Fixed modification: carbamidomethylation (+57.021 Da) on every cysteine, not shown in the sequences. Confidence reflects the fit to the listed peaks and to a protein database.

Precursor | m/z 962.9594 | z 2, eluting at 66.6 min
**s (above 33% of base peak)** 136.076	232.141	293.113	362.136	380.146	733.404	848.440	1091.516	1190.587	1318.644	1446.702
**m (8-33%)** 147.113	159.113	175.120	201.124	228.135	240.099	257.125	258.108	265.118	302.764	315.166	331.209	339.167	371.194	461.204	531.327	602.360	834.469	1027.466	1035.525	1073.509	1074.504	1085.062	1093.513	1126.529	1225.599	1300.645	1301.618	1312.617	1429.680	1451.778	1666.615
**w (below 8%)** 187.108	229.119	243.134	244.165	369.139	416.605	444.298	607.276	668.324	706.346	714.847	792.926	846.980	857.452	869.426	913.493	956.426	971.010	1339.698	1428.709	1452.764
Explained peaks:
m/z 175.120: y(1)
m/z 232.141: y(2)
m/z 331.209: y(3)
m/z 444.298: y(4)
m/z 531.327: y(5)
m/z 602.360: y(6)
m/z 733.404: y(7)
m/z 1091.516: y(10)
m/z 1190.587: y(11)
m/z 1318.644: y(12)
m/z 1446.702: y(13)
m/z 293.113: b(2)
m/z 380.146: b(3)
m/z 607.276: b(5)
m/z 1073.509: y(10)-18
m/z 1300.645: y(12)-18
m/z 1301.618: y(12)-17
m/z 1429.680: y(13)-17
m/z 714.847: y(13)-18(2+)
m/z 362.136: b(3)-18
m/z 461.204: b(4)-18
m/z 265.118: a(2)
m/z 159.113: internal SV-28
m/z 187.108: internal SV
m/z 201.124: internal SL
m/z 228.135: internal VQ
m/z 257.125: internal QQ
m/z 315.166: internal SVQ
m/z 136.076: Y immonium
m/z 1074.504: y(10)-18 iso1
Possible sequences:
- YESVQQVQDDMASLVGR	0.99
Chemical formula: C80H129N23O30S | Explained intensity: 68% | Cleavages seen: 13 of 16 | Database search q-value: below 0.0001 | Protein: Combover, isoform A (cmb, Q9VU76) | Position in protein: 393-409 | Protein's organism: Drosophila melanogaster | Order not shown by the fragments: Y1-E2, Q8-D10

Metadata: The sample analysed here came from Drosophila melanogaster. Sample details: material: flight muscle. Protease: trypsin. The measurements used Q Exactive HF as the mass spectrometer and HCD for fragmentation.